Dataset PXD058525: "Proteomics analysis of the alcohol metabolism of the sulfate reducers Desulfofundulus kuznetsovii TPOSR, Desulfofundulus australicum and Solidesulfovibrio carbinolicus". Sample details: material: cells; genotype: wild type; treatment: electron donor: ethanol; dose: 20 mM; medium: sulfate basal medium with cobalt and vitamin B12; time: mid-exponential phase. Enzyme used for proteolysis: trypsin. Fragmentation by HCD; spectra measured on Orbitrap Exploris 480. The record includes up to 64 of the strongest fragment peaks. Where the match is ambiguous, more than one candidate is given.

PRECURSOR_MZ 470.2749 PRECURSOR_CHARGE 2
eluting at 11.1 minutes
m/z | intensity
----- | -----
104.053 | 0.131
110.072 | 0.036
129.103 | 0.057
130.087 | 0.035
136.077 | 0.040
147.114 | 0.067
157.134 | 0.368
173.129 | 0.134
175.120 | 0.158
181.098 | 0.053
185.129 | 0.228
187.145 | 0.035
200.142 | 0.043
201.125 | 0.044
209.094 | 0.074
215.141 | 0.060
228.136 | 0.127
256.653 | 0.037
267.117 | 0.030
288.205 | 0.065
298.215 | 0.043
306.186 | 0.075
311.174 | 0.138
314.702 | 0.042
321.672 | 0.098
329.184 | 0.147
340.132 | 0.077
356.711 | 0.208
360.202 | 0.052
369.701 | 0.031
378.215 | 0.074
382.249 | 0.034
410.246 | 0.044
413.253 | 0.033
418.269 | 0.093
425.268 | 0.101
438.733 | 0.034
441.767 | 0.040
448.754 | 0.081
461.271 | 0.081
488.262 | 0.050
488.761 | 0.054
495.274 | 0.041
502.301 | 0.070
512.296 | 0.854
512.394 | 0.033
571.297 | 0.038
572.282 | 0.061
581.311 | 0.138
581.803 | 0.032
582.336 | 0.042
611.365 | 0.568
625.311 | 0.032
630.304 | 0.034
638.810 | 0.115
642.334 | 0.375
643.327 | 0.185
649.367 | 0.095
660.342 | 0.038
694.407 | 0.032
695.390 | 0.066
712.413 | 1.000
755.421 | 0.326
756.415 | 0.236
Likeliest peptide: GGITVSHLR
Confidence: very high, 99%
Competing matches: -
Modifications: none; Elemental formula: C40H70N14O12; Calculated mass: 938.5298 Da; Precursor mass error: +5.8 ppm; Explained intensity: 53%; Backbone bonds with an ion: 8 of 8; Source protein: Pyruvate:ferredoxin oxidoreductase (nifJ, A0A4P6HK05); Protein positions: 461-469; Specificity: one end was not made by the enzyme; Order not shown by the fragments: none
Assignments:
ion	m/z
imm. H	110.072
int(TV-CO)	173.129
y1	175.120
int(IT-CO)	187.145
a3	200.142
int(TV)	201.125
int(IT)	215.141
b3	228.136
y4(2+)	256.653
y2	288.205
y5(2+)	306.186
b4-H2O	311.174
b4	329.184
y6(2+)	356.711
b5-H2O	410.246
y7(2+)	413.253
y3	425.268
y8(2+)	441.767
precursor-H2O(2+)	461.271
y4-NH3	495.274
y4	512.296
y5	611.365
y6-H2O	694.407
y6-NH3	695.390
y6	712.413